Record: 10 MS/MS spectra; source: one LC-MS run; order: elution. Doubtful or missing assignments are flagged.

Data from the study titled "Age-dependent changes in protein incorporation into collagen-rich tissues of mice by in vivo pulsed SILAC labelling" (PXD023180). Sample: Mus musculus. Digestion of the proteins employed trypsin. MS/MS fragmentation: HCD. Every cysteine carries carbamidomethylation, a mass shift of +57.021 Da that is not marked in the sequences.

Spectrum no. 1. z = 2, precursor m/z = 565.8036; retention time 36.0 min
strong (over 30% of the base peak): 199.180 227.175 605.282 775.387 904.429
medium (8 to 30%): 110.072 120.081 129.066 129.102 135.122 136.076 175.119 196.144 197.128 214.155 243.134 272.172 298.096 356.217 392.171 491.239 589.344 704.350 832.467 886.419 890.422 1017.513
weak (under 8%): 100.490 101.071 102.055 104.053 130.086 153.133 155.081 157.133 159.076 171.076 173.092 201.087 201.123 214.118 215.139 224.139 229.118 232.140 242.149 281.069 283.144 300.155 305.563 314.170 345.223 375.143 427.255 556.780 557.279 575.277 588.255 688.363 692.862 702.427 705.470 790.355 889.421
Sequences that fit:
#1 IIEAVNVCGR: 99%
Mods: only the fixed ones | Backbone bonds with an ion: 9 of 9
Fragment annotation: 102.055 -> immonium E; 173.092 -> internal EA-CO; 175.119 -> y1; 199.180 -> a2; 201.087 -> internal EA; 214.118 -> internal VN; 215.139 -> internal IE-CO; 227.175 -> b2; 232.140 -> y2; 243.134 -> internal IE; 300.155 -> internal EAV; 314.170 -> internal IEA; 356.217 -> b3; 375.143 -> y3-NH3; 392.171 -> y3; 427.255 -> b4; 491.239 -> y4; 588.255 -> y5-NH3; 605.282 -> y5; 704.350 -> y6; 775.387 -> y7; 886.419 -> y8-H2O; 904.429 -> y8; 1017.513 -> y9

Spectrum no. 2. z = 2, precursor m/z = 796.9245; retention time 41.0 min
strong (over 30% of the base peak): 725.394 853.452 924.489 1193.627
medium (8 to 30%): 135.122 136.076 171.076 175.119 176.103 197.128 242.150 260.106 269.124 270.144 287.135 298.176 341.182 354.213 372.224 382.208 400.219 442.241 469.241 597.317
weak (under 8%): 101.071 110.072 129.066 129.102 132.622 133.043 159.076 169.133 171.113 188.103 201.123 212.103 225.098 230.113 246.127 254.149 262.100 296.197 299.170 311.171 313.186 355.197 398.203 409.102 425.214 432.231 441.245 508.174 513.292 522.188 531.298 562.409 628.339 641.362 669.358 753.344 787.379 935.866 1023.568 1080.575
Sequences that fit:
#1 GATGLP(ox)GVAGAP(ox)GLP(ox)GPR: 70%
Fragment annotation: 101.071 -> a2; 129.066 -> b2; 159.076 -> internal TG; 171.076 -> internal P(ox)G; 171.113 -> internal GL; 175.119 -> y1; 212.103 -> b3-H2O; 230.113 -> b3; 269.124 -> b4-H2O; 270.144 -> internal P(ox)GV; 287.135 -> b4; 299.170 -> internal VAGA; 341.182 -> internal GLP(ox)G; 355.197 -> internal AP(ox)GL; 372.224 -> a5; 382.208 -> b5-H2O; 398.203 -> internal P(ox)GVAG; 400.219 -> b5; 425.214 -> y4-NH3; 442.241 -> y4; 469.241 -> internal P(ox)GVAGA; 597.317 -> y13²⁺; 641.362 -> a8; 669.358 -> b8; 725.394 -> y7; 853.452 -> y9; 924.489 -> y10; 1080.575 -> y12; 1193.627 -> y13

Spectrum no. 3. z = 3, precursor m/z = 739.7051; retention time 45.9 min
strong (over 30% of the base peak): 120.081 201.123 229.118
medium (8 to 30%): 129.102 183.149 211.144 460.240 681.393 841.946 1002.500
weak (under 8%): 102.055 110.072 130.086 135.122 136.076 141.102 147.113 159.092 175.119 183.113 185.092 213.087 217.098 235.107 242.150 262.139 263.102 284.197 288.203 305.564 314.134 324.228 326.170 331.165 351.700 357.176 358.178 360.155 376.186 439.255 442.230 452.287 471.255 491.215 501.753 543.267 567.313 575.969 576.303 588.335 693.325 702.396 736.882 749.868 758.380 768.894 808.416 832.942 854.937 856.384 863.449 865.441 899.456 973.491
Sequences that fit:
#1 DLFDPIIQ(deam)DRHGGYKPTDK isolated at M+1: 90%
Mods: deamidation on Q8 | Backbone bonds with an ion: 11 of 18
Fragment annotation: 110.072 -> immonium H; 120.081 -> immonium F; 129.102 -> y1-H2O; 130.086 -> y1-NH3; 136.076 -> immonium Y; 147.113 -> y1; 183.149 -> internal PI-CO; 185.092 -> internal DP-CO; 201.123 -> a2; 211.144 -> internal PI; 213.087 -> internal DP; 229.118 -> b2; 235.107 -> internal FD-CO; 262.139 -> y2; 263.102 -> internal FD; 314.134 -> internal PTD; 324.228 -> internal PII; 326.170 -> internal DPI; 358.178 -> b3-H2O; 360.155 -> internal FDP; 376.186 -> b3; 439.255 -> internal DPII; 442.230 -> y4-H2O; 460.240 -> y4; 491.215 -> b4; 501.753 -> y9²⁺; 588.335 -> y5; 693.325 -> y12-NH3²⁺; 749.868 -> y13-NH3²⁺; 758.380 -> y13²⁺; 808.416 -> y7; 854.937 -> y15-NH3²⁺; 863.449 -> y15²⁺; 865.441 -> y8; 1002.500 -> y9

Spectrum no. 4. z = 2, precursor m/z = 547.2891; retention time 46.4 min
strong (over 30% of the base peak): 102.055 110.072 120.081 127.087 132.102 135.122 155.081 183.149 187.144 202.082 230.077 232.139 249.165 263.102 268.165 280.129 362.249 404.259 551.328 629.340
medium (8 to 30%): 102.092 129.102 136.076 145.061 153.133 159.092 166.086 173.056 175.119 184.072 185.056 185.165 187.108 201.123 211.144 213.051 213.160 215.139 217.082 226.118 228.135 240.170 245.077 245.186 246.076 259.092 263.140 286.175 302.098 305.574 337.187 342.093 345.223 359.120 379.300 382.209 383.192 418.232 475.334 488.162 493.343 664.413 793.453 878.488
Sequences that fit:
#1 NGEEIFPGPK(+6): 75%
Fragment annotation: 102.055 -> immonium E; 120.081 -> immonium F; 135.122 -> y1-H2O; 153.133 -> y1; 404.259 -> y4; 551.328 -> y5; 664.413 -> y6; 793.453 -> y7

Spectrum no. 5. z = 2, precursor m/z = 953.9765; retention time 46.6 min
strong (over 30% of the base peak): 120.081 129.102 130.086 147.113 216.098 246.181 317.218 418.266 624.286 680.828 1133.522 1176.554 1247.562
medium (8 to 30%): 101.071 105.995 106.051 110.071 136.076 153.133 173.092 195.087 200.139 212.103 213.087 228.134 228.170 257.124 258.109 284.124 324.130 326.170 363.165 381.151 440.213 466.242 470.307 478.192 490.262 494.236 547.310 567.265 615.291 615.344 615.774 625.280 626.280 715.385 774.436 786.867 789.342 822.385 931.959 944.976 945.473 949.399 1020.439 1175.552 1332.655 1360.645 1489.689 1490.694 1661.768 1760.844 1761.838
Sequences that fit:
#1 TNFDAERDALNIETAVK: 99%
Mods: none | Backbone bonds with an ion: 13 of 16
Fragment annotation: 120.081 -> immonium F; 129.102 -> y1-H2O; 130.086 -> y1-NH3; 147.113 -> y1; 173.092 -> internal TA; 200.139 -> internal LN-CO; 216.098 -> b2; 228.134 -> internal LN; 228.170 -> y2-H2O; 246.181 -> y2; 317.218 -> y3; 363.165 -> b3; 418.266 -> y4; 478.192 -> b4; 547.310 -> y5; 567.265 -> b10²⁺; 615.344 -> y11²⁺; 615.774 -> b11-NH3²⁺; 624.286 -> b11²⁺; 680.828 -> b12²⁺; 715.385 -> y13²⁺; 774.436 -> y7; 786.867 -> b14-H2O²⁺; 822.385 -> b15-H2O²⁺; 944.976 -> prec-H2O²⁺; 945.473 -> prec-NH3²⁺; 949.399 -> b8; 1020.439 -> b9; 1133.522 -> b10; 1247.562 -> b11; 1332.655 -> a12; 1360.645 -> b12; 1489.689 -> b13; 1490.694 -> b13+i; 1661.768 -> b15; 1760.844 -> b16; 1761.838 -> b16+i

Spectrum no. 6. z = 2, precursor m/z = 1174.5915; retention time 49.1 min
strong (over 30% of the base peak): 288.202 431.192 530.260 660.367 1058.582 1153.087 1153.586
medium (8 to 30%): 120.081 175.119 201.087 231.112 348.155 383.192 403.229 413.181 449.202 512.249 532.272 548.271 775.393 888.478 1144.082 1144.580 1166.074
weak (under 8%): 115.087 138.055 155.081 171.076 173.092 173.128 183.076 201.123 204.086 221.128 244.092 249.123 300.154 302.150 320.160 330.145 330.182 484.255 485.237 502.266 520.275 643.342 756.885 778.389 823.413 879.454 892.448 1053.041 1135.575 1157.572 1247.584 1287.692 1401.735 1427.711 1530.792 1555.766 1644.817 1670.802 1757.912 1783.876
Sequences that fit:
#1 EAFTVIDQNR(cit)DGIIDKEDLR: 50%
#2 EAFTVIDQN(deam)RDGIIDKEDLR: 35%
#3 EAFTVIDQ(deam)NRDGIIDKEDLR: 5%
Fragment annotation (first sequence): 120.081 -> immonium F; 173.092 -> a2; 173.128 -> internal TV-CO; 175.119 -> y1; 183.076 -> b2-H2O; 201.087 -> b2; 201.123 -> internal TV; 221.128 -> internal FT-CO; 231.112 -> internal FT-H2O; 244.092 -> internal DQ; 249.123 -> internal FT; 288.202 -> y2; 320.160 -> a3; 330.145 -> b3-H2O; 348.155 -> b3; 403.229 -> y3; 431.192 -> b4-H2O; 449.202 -> b4; 520.275 -> a5; 530.260 -> b5-H2O; 532.272 -> y4; 548.271 -> b5; 643.342 -> b6-H2O; 660.367 -> y5; 775.393 -> y6; 778.389 -> b14-H2O²⁺; 888.478 -> y7; 892.448 -> y15-NH3²⁺; 1058.582 -> y9; 1166.074 -> prec-NH3²⁺; 1427.711 -> y12-NH3; 1555.766 -> b14-H2O; 1670.802 -> b15-H2O; 1783.876 -> y15-NH3

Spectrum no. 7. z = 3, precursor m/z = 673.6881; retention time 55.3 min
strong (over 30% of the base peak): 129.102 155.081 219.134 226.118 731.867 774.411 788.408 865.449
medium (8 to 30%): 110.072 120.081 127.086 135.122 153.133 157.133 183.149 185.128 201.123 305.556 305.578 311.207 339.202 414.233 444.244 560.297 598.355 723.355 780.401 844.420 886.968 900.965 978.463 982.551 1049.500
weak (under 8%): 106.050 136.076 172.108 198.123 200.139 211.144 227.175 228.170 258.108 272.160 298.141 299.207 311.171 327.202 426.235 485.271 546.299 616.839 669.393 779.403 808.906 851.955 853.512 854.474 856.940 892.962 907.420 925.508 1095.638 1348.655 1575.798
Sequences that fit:
#1 KVADALANAAGHLDDLPGALS: 99%
Mods: none | Backbone bonds with an ion: 15 of 20
Fragment annotation: 106.050 -> y1; 110.072 -> immonium H; 127.086 -> internal PG-CO; 155.081 -> internal PG; 157.133 -> internal AL-CO; 185.128 -> internal AL; 201.123 -> y2-H2O; 211.144 -> b2-NH3; 219.134 -> y2; 226.118 -> internal PGA; 228.170 -> b2; 258.108 -> internal ADA; 272.160 -> y3-H2O; 299.207 -> b3; 339.202 -> internal LPGA; 414.233 -> b4; 426.235 -> y5-H2O; 444.244 -> y5; 485.271 -> b5; 560.297 -> b12²⁺; 598.355 -> b6; 616.839 -> b13²⁺; 669.393 -> b7; 723.355 -> b15-NH3²⁺; 731.867 -> b15²⁺; 779.403 -> b16-H2O²⁺; 788.408 -> b16²⁺; 854.474 -> b9; 856.940 -> b18-NH3²⁺; 865.449 -> b18²⁺; 900.965 -> b19²⁺; 925.508 -> b10; 1575.798 -> b16

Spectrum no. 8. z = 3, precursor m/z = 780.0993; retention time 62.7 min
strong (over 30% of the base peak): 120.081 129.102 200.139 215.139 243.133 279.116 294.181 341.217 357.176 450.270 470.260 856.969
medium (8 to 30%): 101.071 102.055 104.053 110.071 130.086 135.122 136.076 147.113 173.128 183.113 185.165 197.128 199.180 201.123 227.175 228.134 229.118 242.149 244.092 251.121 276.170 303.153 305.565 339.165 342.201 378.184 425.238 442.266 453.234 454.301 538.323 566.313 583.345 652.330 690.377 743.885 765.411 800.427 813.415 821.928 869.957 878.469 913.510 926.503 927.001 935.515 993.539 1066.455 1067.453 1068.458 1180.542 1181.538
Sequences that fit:
#1 LENLLLLDLQHNR(cit)LSDGVFK: 95%
Mods: citrullination on R13 | Backbone bonds with an ion: 11 of 19
Fragment annotation: 101.071 -> immonium Q; 102.055 -> immonium E; 110.071 -> immonium H; 120.081 -> immonium F; 129.102 -> y1-H2O; 130.086 -> y1-NH3; 147.113 -> y1; 173.128 -> internal LS-CO; 183.113 -> internal LS-H2O; 197.128 -> y3²⁺; 199.180 -> internal LL-CO; 200.139 -> internal NL-CO; 201.123 -> internal LS; 215.139 -> a2; 227.175 -> internal LL; 228.134 -> internal NL; 229.118 -> internal LD; 242.149 -> internal LQ; 243.133 -> b2; 244.092 -> internal EN; 276.170 -> y2-H2O; 294.181 -> y2; 339.165 -> b3-H2O; 341.217 -> internal NLL; 342.201 -> internal LLD; 357.176 -> b3; 442.266 -> a4; 450.270 -> y4; 453.234 -> b4-NH3; 454.301 -> internal NLLL; 470.260 -> b4; 566.313 -> b5-NH3; 583.345 -> b5; 652.330 -> y6; 765.411 -> y7; 813.415 -> y14-NH3²⁺; 821.928 -> y14²⁺; 869.957 -> y15-NH3²⁺; 878.469 -> y15²⁺; 926.503 -> y16-NH3²⁺; 927.001 -> y16-NH3²⁺+i

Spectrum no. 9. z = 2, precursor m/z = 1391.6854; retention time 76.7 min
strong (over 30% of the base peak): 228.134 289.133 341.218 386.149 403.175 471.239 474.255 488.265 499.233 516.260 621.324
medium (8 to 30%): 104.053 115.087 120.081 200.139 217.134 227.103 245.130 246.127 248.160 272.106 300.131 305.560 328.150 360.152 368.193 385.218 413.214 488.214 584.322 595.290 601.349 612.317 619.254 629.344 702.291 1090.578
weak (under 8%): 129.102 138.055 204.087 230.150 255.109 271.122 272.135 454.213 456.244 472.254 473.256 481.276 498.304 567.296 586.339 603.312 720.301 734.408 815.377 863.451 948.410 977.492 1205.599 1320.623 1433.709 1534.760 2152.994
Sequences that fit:
#1 MRN(deam)IIPFDQMTIDDLNEIFPETK isolated at M+1: 90%
Mods: deamidation on N3 | Backbone bonds with an ion: 14 of 22
Fragment annotation: 104.053 -> immonium M; 120.081 -> immonium F; 129.102 -> y1-H2O; 200.139 -> internal LN-CO; 217.134 -> internal PF-CO; 227.103 -> internal PE; 228.134 -> internal LN; 230.150 -> y2-H2O; 245.130 -> internal PF; 248.160 -> y2; 271.122 -> b2-NH3; 272.135 -> internal RN(deam); 328.150 -> internal PET; 360.152 -> internal PFD; 385.218 -> internal RN(deam)I; 386.149 -> b3-NH3; 403.175 -> b3; 456.244 -> y4-H2O; 474.255 -> y4; 488.214 -> internal PFDQ; 488.265 -> a4; 498.304 -> internal RN(deam)II; 499.233 -> b4-NH3; 516.260 -> b4; 601.349 -> a5; 603.312 -> y5-H2O; 612.317 -> b5-NH3; 619.254 -> internal PFDQM; 621.324 -> y5; 629.344 -> b5; 720.301 -> internal PFDQMT; 734.408 -> y6; 863.451 -> y7; 977.492 -> y8; 1090.578 -> y9; 1205.599 -> y10; 1320.623 -> y11; 1433.709 -> y12; 1534.760 -> y13; 2152.994 -> y18

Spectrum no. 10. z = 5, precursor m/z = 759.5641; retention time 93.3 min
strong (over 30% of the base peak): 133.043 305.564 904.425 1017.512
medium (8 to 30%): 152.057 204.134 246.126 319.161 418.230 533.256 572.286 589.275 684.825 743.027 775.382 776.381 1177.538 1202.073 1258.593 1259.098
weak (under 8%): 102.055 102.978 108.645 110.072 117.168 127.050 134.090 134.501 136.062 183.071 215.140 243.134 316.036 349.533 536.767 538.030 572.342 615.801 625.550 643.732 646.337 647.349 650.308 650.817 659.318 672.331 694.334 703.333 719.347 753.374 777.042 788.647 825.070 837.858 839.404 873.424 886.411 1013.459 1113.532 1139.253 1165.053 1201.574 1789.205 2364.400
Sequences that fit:
#1 KRVDVEESEASSSVSISHSASATGNVCIEEIDVDGK isolated at M+2: 85%
#2 KRVDVEESEASSSVSISHSASATGN(deam)VCIEEIDVDGK isolated at M+1: 5%
Mods: only the fixed ones | Backbone bonds with an ion: 16 of 35
Fragment annotation (first sequence): 102.055 -> immonium E; 110.072 -> immonium H; 133.043 -> immonium C(cam); 204.134 -> y2; 215.140 -> internal IE-CO; 243.134 -> internal IE; 319.161 -> y3; 418.230 -> y4; 533.256 -> y5; 536.767 -> b9²⁺; 572.286 -> b10²⁺; 589.275 -> y10²⁺; 615.801 -> b11²⁺; 646.337 -> y6; 650.308 -> b12-H2O²⁺; 659.318 -> b12²⁺; 672.331 -> b19³⁺; 775.382 -> y7; 776.381 -> y7+i; 839.404 -> b25³⁺; 886.411 -> y8-H2O; 904.425 -> y8; 1017.512 -> y9; 1113.532 -> b22-H2O²⁺; 1177.538 -> y10; 1201.574 -> b24²⁺; 1202.073 -> b24²⁺+i; 1258.593 -> b25²⁺; 1259.098 -> b25²⁺+i